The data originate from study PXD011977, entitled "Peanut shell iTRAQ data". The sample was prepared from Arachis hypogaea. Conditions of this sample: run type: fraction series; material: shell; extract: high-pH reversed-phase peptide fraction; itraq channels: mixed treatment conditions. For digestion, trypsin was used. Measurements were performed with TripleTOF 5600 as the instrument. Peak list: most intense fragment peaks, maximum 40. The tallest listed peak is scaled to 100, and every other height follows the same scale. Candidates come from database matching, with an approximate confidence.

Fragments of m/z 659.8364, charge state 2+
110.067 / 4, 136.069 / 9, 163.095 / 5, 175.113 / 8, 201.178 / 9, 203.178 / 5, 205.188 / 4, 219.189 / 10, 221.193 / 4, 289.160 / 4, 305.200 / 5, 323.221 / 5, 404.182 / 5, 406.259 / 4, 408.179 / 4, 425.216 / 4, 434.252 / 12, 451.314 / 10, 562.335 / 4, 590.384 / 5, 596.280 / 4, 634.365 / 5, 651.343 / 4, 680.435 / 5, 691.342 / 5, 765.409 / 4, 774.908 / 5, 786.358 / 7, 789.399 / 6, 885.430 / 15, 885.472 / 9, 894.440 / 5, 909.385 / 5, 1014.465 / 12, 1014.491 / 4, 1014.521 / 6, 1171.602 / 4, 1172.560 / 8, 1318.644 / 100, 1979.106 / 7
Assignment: [iTRAQ8plex]-EVTMEYSR
Certainty: high
Modified residues: an iTRAQ 8-plex tag on the N-terminus | Elemental formula: C49[13C]7H91N14[15N]O19S | Bond coverage: 5 of 7 | Observed mass: 1317.658 Da
Explained peaks:
y3 425.22
y6 786.36
y7 885.43
b1 434.25
b3 634.37
b4 765.41
b5 894.44
a1 406.26